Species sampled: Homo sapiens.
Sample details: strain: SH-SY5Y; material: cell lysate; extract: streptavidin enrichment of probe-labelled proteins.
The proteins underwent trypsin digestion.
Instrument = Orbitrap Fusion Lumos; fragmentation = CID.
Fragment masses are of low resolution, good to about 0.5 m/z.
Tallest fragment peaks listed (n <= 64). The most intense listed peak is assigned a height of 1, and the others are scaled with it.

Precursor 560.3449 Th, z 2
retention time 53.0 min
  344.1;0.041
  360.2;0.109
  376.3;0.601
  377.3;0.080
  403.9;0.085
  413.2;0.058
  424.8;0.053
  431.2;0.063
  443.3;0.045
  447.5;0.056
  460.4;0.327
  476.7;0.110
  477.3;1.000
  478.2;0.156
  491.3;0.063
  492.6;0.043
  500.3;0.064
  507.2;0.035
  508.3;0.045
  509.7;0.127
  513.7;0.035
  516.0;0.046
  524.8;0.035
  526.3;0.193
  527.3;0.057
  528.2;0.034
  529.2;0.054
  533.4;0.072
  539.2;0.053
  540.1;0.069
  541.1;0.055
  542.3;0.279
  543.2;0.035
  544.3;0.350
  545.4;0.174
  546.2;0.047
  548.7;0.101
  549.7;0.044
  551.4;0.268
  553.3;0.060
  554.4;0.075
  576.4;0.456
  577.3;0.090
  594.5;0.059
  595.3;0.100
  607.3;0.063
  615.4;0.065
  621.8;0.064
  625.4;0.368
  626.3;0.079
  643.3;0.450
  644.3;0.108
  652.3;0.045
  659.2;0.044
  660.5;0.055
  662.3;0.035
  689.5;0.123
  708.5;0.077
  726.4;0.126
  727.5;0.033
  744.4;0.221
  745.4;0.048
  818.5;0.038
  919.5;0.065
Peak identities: y1 = 376.3 | y2 = 477.3 | y3 = 576.4 | y4 = 689.5 | y5 = 818.5 | y6 = 919.5 | y6^2 = 460.4 | y7^2 = 509.7 | b4 = 431.2 | b5 = 544.3 | b6 = 643.3 | b7 = 744.4 | b4-18 = 413.2 | b5-18 = 526.3 | b6-18 = 625.4 | b7-18 = 726.4 | a6 = 615.4 | prec-18^2 = 551.4 | y1 13C = 377.3 | y2 13C = 478.2 | b5-18 13C = 527.3 | y3 13C = 577.3 | b6-18 13C = 626.3 | b6 13C = 644.3 | b7-18 13C = 727.5 | b7 13C = 745.4
Leading candidate: TVTELVTK[+229.1629] (99%)
Modifications: a TMT 6/10/11-plex tag on K8 | Elemental formula: C47[13C]4H91N10[15N]O16 | Monoisotopic mass: 1118.6750 Da | Precursor error: +0.2 ppm | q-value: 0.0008 | Protein's organism: Homo sapiens | Residues whose order the peaks leave open: none